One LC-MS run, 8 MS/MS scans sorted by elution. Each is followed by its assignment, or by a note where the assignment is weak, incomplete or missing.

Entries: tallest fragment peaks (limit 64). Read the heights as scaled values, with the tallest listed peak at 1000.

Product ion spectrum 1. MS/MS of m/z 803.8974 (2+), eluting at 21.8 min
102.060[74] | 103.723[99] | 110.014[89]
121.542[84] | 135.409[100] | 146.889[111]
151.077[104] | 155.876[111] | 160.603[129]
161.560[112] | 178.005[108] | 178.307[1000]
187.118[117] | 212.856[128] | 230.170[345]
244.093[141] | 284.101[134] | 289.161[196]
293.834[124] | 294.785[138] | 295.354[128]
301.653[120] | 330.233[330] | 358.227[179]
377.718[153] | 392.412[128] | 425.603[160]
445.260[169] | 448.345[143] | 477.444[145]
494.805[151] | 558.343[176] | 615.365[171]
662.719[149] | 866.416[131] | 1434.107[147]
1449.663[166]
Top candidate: (tmt)-QSIGTENTEENR
Est. probability: 0.75
Competing matches: something else (prob. 0.25)
Observed mass: 1605.780 Da
Fragment matches: 230.170 [whole tag], 289.161 [y2+], 330.233 [a1+], 358.227 [b1+], 445.260 [b2+], 558.343 [b3+], 615.365 [b4+]

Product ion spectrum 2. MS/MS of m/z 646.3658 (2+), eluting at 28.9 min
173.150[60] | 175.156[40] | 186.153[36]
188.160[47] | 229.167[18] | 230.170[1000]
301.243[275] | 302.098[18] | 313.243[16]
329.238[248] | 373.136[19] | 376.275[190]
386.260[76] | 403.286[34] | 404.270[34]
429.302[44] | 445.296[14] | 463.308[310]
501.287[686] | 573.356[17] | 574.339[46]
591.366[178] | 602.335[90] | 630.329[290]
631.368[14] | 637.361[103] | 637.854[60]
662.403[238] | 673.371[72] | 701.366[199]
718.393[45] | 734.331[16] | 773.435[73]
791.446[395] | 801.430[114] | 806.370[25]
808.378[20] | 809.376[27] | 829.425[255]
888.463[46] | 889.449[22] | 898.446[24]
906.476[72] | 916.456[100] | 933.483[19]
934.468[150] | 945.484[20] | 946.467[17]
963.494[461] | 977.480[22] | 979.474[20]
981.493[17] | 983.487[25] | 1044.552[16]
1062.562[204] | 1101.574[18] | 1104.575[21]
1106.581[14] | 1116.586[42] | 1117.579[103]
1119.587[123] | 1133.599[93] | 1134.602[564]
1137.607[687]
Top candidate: (tmt)-VGDEAQSK(tmt)
Est. probability: 0.99
Competing matches: nothing close
Elemental formula: C49[13C]8H96N12[15N]2O19 | Bond coverage: 7 of 7 | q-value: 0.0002 | Observed mass: 1290.717 Da | Stretches of unproven order: none
Fragment matches: 230.170 [whole tag], 301.243 [a1+], 302.098 [internal GDE], 329.238 [b1+], 373.136 [internal GDEA], 376.275 [y1+], 386.260 [b2+], 445.296 [y2-H2O+], 463.308 [y2+], 501.287 [b3+], 573.356 [y3-H2O+], 574.339 [y3-NH3+], 591.366 [y3+], 602.335 [a4+], 630.329 [b4+], 637.361 [precursor-H2O++], 637.854 [precursor-NH3++], 662.403 [y4+], 673.371 [a5+], 701.366 [b5+], 773.435 [y5-H2O+], 791.446 [y5+], 801.430 [a6+], 829.425 [b6+], 888.463 [y6-H2O+], 889.449 [y6-NH3+], 898.446 [b7-H2O+], 906.476 [y6+], 916.456 [b7+], 945.484 [y7-H2O+], 946.467 [y7-NH3+], 963.494 [y7+]

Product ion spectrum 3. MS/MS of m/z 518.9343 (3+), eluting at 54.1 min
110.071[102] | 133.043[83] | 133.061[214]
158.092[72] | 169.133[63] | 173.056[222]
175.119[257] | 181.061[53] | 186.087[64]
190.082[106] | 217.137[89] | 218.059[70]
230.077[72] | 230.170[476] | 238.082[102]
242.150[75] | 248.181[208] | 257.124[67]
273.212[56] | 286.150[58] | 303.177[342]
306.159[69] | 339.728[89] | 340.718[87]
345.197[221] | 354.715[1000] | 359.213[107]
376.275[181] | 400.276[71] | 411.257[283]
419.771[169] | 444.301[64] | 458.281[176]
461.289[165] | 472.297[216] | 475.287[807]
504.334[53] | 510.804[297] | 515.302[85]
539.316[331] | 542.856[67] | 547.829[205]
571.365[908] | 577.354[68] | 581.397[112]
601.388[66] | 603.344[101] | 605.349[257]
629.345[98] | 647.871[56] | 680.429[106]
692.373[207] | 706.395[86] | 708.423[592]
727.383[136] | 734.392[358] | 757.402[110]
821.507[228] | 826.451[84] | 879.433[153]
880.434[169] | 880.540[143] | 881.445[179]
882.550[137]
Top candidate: (tmt)-EIVHIQAGQC(cam)GN
Est. probability: 0.50
Competing matches: (tmt)-EIVHLQAGQC(cam)GN (prob. 0.50)
Observed mass: 1553.781 Da
Fragment matches (best match): 110.071 [H immonium], 133.043 [C(cam) immonium], 133.061 [y1+], 158.092 [internal GQ-CO], 173.056 [y2-NH3+], 186.087 [internal GQ], 190.082 [y2+], 218.059 [internal C(cam)G], 230.170 [whole tag], 242.150 [internal IQ], 257.124 [internal QAG], 354.715 [b4++], 359.213 [b1+], 411.257 [b5++], 444.301 [a2+], 472.297 [b2+], 475.287 [b6++], 510.804 [b7++], 539.316 [b8++], 571.365 [b3+], 603.344 [b9++], 680.429 [a4+], 708.423 [b4+], 821.507 [b5+]

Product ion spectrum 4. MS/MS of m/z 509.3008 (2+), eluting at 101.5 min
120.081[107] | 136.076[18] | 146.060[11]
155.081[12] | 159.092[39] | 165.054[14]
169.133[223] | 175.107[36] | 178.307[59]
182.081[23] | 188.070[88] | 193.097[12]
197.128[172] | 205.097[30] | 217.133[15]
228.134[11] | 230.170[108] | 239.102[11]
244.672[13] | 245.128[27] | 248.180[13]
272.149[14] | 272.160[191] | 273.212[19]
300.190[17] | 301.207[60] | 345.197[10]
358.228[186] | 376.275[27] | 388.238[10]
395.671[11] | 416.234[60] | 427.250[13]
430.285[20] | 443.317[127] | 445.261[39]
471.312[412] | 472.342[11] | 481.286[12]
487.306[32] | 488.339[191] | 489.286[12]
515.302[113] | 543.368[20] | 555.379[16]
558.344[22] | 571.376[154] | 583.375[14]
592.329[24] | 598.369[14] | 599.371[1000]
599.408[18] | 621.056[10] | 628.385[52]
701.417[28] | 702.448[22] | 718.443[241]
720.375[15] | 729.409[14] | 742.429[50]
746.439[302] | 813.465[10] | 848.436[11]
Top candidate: (tmt)-AGLQFPVG
Est. probability: 0.98
Competing matches: nothing close
Elemental formula: C45[13C]4H77N10[15N]O12 | Bond coverage: 6 of 7 | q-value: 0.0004 | Observed mass: 1016.587 Da | Stretches of unproven order: V7-G8
Fragment matches: 120.081 [F immonium], 169.133 [internal PV-CO], 175.107 [y2+], 197.128 [internal PV], 217.133 [internal FP-CO], 230.170 [whole tag], 245.128 [internal FP], 272.160 [y3+], 273.212 [a1+], 301.207 [b1+], 358.228 [b2+], 443.317 [a3+], 471.312 [b3+], 571.376 [a4+], 599.371 [b4+], 718.443 [a5+], 729.409 [b5-NH3+], 746.439 [b5+]

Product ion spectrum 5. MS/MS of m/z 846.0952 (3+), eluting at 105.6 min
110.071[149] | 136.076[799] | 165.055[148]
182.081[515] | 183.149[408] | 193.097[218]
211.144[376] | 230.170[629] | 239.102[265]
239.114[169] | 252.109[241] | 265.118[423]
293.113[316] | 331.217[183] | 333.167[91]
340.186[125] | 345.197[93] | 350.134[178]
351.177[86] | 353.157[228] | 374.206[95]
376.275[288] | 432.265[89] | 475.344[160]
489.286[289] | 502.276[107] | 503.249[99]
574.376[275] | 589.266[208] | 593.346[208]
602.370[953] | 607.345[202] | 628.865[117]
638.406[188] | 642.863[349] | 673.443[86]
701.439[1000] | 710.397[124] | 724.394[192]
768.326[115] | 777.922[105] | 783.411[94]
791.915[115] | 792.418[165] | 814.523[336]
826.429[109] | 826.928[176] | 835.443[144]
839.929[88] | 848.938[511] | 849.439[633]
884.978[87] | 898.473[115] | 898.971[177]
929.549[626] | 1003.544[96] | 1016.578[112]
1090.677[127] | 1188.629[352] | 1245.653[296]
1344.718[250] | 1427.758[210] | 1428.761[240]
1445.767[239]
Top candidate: (tmt)-TTGIVLDSGDGVTHNVPIYEGY
Est. probability: 0.99
Competing matches: nothing close
Elemental formula: C110[13C]4H175N26[15N]O38 | Bond coverage: 18 of 21 | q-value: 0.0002 | Observed mass: 2535.264 Da | Stretches of unproven order: G9-D10, P17-I18, Y19-E20
Fragment matches: 110.071 [H immonium], 136.076 [Y immonium], 182.081 [y1+], 183.149 [internal PI-CO], 211.144 [internal PI], 230.170 [whole tag], 239.102 [y2+], 239.114 [internal TH], 252.109 [internal HN], 265.118 [internal YE-CO], 293.113 [internal YE], 331.217 [b1+], 350.134 [y3-H2O+], 351.177 [internal HNV], 353.157 [internal THN], 374.206 [internal PIY], 432.265 [b2+], 489.286 [b3+], 503.249 [internal PIYE], 574.376 [a4+], 602.370 [b4+], 673.443 [a5+], 701.439 [b5+], 791.915 [b14++], 792.418 [b14++ iso1], 814.523 [b6+], 839.929 [b15-H2O++], 848.938 [b15++], 849.439 [b15++ iso1], 898.473 [b16++], 898.971 [b16++ iso1], 929.549 [b7+], 1003.544 [b18++], 1016.578 [b8+], 1188.629 [b10+], 1245.653 [b11+], 1344.718 [b12+], 1427.758 [b13-H2O+], 1428.761 [b13-H2O+ iso1], 1445.767 [b13+]

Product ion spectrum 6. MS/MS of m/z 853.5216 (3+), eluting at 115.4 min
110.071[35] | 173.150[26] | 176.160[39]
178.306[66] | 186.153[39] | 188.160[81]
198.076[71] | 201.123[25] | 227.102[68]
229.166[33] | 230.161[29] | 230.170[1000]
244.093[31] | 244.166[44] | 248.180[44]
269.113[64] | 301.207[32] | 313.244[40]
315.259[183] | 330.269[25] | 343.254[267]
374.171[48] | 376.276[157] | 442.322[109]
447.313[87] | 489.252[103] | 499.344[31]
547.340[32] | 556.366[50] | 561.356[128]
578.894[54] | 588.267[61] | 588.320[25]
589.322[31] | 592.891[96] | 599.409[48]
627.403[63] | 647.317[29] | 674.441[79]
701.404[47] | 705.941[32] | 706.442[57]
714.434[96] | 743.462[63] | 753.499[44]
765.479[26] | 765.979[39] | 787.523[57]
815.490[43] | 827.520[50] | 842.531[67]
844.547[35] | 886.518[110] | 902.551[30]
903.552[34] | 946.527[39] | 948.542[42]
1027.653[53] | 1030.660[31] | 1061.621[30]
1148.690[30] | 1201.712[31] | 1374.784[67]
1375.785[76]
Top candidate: (tmt)-LVGGASLK(tmt)PEFVDIINAK(tmt)
Est. probability: 0.99
Competing matches: nothing close
Elemental formula: C110[13C]12H203N24[15N]3O31 | Bond coverage: 15 of 17 | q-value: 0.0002 | Organism: Mus musculus | Observed mass: 2557.543 Da | Stretches of unproven order: P9-E10, F11-V12
Fragment matches: 230.170 [whole tag], 315.259 [a1+], 343.254 [b1+], 374.171 [internal PEF], 376.276 [y1+], 442.322 [b2+], 447.313 [y2+], 499.344 [b3+], 556.366 [b4+], 561.356 [y3+], 588.267 [internal PEFVD], 592.891 [b8++], 599.409 [a5+], 627.403 [b5+], 674.441 [y4+], 705.941 [b10++], 714.434 [b6+], 787.523 [y5+], 827.520 [b7+], 886.518 [b13++], 902.551 [y6+], 903.552 [y6+ iso1], 1148.690 [y8+], 1374.784 [y10+], 1375.785 [y10+ iso1]

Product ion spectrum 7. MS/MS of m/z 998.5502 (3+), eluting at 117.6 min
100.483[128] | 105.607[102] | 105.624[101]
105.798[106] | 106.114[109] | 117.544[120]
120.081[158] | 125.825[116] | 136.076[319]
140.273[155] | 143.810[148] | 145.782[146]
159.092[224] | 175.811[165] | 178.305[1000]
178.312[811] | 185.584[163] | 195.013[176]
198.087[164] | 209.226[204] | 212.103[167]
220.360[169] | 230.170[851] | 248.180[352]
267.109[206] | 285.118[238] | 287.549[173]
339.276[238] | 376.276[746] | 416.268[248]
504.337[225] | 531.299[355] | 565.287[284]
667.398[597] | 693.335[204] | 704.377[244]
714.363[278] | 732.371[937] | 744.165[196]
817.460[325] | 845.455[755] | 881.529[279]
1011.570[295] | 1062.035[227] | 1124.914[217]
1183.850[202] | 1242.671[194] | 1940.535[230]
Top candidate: (tmt)-SVDNSISQSIGGVILFHETLYQK(tmt)
Est. probability: 0.90
Competing matches: nothing close
Elemental formula: C129[13C]8H219N31[15N]2O41 | Bond coverage: 8 of 22 | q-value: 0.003 | Organism: Mus musculus | Observed mass: 2992.629 Da | Stretches of unproven order: S1-V2, N4-S5, S7-E18, T19-L20
Fragment matches: 120.081 [F immonium], 136.076 [Y immonium], 230.170 [whole tag], 376.276 [y1+], 416.268 [b2+], 504.337 [y2+], 531.299 [b3+], 667.398 [y3+], 704.377 [a5+], 714.363 [b5-H2O+], 732.371 [b5+], 817.460 [a6+], 845.455 [b6+], 881.529 [y5+]

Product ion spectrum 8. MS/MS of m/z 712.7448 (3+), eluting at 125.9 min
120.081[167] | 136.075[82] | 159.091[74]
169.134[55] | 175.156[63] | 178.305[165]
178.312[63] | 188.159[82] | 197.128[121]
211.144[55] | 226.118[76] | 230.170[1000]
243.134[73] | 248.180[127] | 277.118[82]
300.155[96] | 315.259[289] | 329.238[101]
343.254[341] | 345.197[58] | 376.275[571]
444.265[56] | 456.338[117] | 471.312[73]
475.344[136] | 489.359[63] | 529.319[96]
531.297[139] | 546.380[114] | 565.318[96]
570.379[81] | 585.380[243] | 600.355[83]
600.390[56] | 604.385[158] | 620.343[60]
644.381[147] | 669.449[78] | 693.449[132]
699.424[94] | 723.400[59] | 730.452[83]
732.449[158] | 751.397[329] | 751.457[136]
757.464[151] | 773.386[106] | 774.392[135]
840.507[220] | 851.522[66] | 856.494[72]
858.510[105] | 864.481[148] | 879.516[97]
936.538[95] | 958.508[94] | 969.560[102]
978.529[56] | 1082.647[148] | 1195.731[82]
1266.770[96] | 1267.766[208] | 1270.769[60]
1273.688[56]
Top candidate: (tmt)-DVSILTIEDGIFEVK(tmt)
Est. probability: 0.99
Competing matches: nothing close
Elemental formula: C92[13C]8H164N18[15N]2O30 | Bond coverage: 10 of 14 | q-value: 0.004 | Observed mass: 2135.213 Da | Stretches of unproven order: I7-I11
Fragment matches: 120.081 [F immonium], 230.170 [whole tag], 345.197 [b1+], 376.275 [y1+], 444.265 [b2+], 475.344 [y2+], 531.297 [b3+], 604.385 [y3+], 644.381 [b4+], 751.457 [y4+], 757.464 [b5+], 840.507 [b6-H2O+], 858.510 [b6+]

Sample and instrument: The sample is from Mus musculus. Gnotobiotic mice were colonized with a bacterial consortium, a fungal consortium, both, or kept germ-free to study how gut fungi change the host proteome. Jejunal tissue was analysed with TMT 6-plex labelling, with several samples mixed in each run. Jejunal tissue lysed by bead-beating, trypsin digested, TMT 6-plex labelled, C18 nanoLC 120 min gradient, Orbitrap Fusion Lumos with MS2 and MS3 (SPS) acquisition. Digestion was done with trypsin. Instrument and fragmentation method: Orbitrap Fusion Lumos, HCD.